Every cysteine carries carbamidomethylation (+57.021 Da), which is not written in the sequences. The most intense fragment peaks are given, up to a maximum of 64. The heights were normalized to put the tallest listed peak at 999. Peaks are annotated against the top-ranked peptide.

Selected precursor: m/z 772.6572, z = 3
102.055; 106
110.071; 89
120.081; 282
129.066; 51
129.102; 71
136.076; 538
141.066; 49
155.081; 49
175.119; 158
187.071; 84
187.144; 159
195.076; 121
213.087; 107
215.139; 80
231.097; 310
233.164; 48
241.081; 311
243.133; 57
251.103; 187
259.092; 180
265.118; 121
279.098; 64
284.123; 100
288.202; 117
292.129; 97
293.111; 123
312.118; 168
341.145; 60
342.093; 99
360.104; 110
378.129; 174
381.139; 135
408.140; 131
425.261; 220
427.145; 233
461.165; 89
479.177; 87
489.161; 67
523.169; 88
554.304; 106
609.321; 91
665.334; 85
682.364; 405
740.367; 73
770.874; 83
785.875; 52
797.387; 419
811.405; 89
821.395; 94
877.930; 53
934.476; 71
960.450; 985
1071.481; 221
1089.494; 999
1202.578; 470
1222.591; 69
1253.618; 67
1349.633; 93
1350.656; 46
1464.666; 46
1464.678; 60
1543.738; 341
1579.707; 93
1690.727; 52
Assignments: [(175.119, "y1"), (288.202, "y2"), (425.261, "y3"), (554.304, "y4"), (682.364, "y5"), (797.387, "y6"), (960.450, "y7"), (1089.494, "y8"), (1202.578, "y9"), (1349.633, "y10"), (1464.678, "y11"), (1579.707, "y12"), (259.092, "b2"), (665.334, "y5-NH3"), (1071.481, "y8-H2O"), (1690.727, "y13-H2O"), (241.081, "b2-H2O"), (312.118, "b3-H2O"), (427.145, "b4-H2O"), (102.055, "a1"), (231.097, "a2"), (187.071, "internal AD"), (215.139, "internal LE-CO"), (243.133, "internal LE"), (251.103, "internal DY-CO"), (265.118, "internal YE-CO"), (279.098, "internal DY"), (293.111, "internal YE"), (342.093, "internal EDD-H2O"), (360.104, "internal EDD"), (378.129, "internal DDF"), (408.140, "internal DYE"), (479.177, "internal EADY"), (523.169, "internal DYED"), (110.071, "H immonium"), (120.081, "F immonium"), (136.076, "Y immonium")]
Shortlist:
- EEADYEDDFLEYDQEHIR, very strong
Molecular formula: C100H138N24O40
Calculated monoisotopic mass: 2314.9502 Da
Share of listed intensity explained: 77%
Order taken from the database: A3-E6

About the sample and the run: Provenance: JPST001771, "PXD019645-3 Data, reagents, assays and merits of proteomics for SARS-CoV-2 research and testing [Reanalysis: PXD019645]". Experimental condition: material: cells. Peptides were produced with trypsin as the protease. Analysis was carried out on Orbitrap Fusion Lumos.